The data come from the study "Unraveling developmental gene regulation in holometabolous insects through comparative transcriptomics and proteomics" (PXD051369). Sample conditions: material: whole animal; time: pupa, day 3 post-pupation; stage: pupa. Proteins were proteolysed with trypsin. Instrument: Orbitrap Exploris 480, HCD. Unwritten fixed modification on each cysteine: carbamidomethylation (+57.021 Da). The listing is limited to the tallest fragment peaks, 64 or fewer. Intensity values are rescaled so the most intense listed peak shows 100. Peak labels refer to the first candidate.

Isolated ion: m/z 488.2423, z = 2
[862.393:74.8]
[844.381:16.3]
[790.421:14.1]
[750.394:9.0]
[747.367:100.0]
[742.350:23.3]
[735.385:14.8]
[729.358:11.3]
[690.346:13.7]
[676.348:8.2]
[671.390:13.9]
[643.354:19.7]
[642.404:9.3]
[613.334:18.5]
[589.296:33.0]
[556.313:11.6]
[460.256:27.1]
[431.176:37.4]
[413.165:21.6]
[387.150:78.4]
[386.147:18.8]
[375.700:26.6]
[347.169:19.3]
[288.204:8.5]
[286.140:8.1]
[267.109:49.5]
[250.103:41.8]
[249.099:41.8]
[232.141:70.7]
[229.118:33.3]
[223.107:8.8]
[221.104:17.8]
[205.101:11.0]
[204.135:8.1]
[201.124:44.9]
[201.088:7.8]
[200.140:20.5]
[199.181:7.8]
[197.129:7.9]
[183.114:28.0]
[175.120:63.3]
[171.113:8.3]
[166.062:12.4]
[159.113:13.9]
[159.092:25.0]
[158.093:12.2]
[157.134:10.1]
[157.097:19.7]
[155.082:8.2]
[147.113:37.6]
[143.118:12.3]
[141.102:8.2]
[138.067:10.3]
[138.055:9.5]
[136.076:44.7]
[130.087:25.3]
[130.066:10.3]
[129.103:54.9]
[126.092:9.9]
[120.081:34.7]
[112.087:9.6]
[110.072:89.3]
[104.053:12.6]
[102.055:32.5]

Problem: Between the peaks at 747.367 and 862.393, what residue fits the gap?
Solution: The peaks are 115.026 apart, matching aspartate (D) with residue mass 115.027.

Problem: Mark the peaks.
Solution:
747.367 → y7
862.393 → y8
232.141 → y2
175.120 → y1
201.124 → a2
229.118 → b2
589.296 → y5
102.055 → imm E
460.256 → y4
347.169 → y3
844.381 → y8-H2O
690.346 → y6
158.093 → y1-NH3
729.358 → y7-H2O
112.087 → imm R-NH3
286.140 → b3

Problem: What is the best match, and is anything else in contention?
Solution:
  LDGTELN(+0.98)GR: near certain, 99%

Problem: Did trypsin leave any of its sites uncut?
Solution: Missed sites: 0.

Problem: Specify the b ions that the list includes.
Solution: b2 and b3.